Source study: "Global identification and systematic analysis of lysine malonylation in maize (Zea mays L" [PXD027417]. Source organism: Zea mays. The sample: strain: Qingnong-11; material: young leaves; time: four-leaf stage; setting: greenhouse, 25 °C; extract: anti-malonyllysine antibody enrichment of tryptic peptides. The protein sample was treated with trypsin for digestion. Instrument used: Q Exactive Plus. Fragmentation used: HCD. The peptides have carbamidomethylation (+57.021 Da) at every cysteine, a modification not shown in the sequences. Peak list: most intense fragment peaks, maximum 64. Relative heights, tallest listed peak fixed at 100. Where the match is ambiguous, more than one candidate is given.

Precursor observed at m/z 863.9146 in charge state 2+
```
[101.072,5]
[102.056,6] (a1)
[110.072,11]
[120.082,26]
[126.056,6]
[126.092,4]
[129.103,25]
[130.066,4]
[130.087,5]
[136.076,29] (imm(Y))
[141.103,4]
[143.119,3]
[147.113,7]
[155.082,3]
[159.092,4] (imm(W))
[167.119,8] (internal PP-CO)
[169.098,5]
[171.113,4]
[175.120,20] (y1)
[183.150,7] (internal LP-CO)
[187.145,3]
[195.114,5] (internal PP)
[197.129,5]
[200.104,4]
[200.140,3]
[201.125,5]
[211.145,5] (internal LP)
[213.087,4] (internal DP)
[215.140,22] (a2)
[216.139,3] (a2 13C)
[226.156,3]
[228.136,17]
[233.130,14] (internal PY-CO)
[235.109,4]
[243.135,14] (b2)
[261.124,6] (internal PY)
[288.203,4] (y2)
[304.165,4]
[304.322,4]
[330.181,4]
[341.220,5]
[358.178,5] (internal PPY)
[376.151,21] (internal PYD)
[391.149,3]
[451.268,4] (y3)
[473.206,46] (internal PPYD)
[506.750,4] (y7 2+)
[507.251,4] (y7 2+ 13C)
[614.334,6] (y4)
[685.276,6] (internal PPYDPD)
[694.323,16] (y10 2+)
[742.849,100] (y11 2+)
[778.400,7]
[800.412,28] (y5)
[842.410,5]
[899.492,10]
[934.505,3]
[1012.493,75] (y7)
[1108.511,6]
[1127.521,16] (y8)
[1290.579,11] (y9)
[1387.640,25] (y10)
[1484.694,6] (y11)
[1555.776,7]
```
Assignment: ELPPYDPDWYYIR
Confidence in the match: confident
Monoisotopic mass: 1725.8039 Da
Error: +6.2 ppm
Share of listed intensity explained: 71%
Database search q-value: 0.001
Neutral mass: 1725.815 Da